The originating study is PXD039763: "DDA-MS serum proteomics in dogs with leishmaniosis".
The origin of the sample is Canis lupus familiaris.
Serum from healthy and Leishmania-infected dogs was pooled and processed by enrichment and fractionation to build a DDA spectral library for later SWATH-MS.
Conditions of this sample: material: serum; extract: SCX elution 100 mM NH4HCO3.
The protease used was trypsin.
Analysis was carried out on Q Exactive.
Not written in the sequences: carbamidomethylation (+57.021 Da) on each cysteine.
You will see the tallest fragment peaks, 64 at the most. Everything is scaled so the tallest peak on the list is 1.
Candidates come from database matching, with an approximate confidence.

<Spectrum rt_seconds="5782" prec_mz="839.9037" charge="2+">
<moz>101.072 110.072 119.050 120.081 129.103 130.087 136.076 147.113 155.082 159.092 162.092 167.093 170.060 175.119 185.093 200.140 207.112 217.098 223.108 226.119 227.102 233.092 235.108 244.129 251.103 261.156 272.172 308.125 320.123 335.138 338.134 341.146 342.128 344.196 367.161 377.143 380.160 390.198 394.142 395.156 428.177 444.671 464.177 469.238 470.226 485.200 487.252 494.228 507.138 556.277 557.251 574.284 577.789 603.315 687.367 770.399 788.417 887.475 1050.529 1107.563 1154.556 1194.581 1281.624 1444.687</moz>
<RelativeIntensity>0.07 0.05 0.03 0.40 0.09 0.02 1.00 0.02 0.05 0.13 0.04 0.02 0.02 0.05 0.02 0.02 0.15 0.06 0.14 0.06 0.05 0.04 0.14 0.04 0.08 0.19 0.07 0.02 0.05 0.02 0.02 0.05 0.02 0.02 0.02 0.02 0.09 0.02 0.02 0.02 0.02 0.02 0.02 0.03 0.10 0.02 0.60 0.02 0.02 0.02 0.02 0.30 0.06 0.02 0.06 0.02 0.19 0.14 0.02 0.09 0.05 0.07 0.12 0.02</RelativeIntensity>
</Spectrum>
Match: FSYSSGYVTLSPENK
Est. probability: 99%
Chemical formula: C76H111N17O26 | Matched intensity: 83% | Bond coverage: 13 of 14 | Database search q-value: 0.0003 | Order taken from the database: F1-S2
Interpreted peaks: 120.081 -> imm(F); 129.103 -> y1-H2O+; 130.087 -> y1-NH3+; 136.076 -> imm(Y); 147.113 -> y1+; 185.093 -> internal SP; 207.112 -> a2+; 217.098 -> b2-H2O+; 223.108 -> internal SY-CO; 227.102 -> internal PE; 233.092 -> internal SY-H2O; 235.108 -> b2+; 244.129 -> y2-NH3+; 251.103 -> internal SY; 261.156 -> y2+; 308.125 -> internal SGY; 320.123 -> internal SYS-H2O; 338.134 -> internal SYS; 341.146 -> internal PEN; 380.160 -> b3-H2O+; 390.198 -> y3+; 395.156 -> internal YSSG; 428.177 -> internal SPEN; 469.238 -> y4-H2O+; 470.226 -> y4-NH3+; 485.200 -> b4+; 487.252 -> y4+; 556.277 -> y5-H2O+; 557.251 -> y5-NH3+; 574.284 -> y5+; 687.367 -> y6+; 770.399 -> y7-H2O+; 788.417 -> y7+; 887.475 -> y8+; 1050.529 -> y9+; 1107.563 -> y10+; 1194.581 -> y11+; 1281.624 -> y12+; 1444.687 -> y13+